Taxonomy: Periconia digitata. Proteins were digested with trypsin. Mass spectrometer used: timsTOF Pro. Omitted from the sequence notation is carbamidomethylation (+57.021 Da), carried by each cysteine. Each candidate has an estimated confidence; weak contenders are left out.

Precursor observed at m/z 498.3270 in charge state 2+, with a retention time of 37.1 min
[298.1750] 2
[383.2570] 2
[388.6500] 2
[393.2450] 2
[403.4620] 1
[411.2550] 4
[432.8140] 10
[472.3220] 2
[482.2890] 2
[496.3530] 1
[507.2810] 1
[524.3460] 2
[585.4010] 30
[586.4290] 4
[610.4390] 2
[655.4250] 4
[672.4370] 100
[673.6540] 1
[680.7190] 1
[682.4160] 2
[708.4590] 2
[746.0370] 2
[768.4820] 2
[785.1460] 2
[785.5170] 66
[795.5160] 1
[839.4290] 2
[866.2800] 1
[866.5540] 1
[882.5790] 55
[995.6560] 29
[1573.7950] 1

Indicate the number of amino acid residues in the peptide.
9 residues long.

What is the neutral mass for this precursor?
Using (m/z − 1.00728) × 2, the mass is 994.639 Da.

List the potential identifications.
- LPLSLLALR | confident

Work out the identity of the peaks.
472.3220 → y4
585.4010 → y5
672.4370 → y6
785.5170 → y7
882.5790 → y8
411.2550 → b4
524.3460 → b5
708.4590 → b7
655.4250 → y6-NH3
768.4820 → y7-NH3
393.2450 → b4-H2O
995.6560 → parent
298.1750 → internal PLS

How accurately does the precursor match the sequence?
By calculation the m/z is 498.3342, which means an error of -14.5 ppm.

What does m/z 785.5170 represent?
m/z 785.5170 represents y7, namely the last 7 residues (LSLLALR), charge 1+.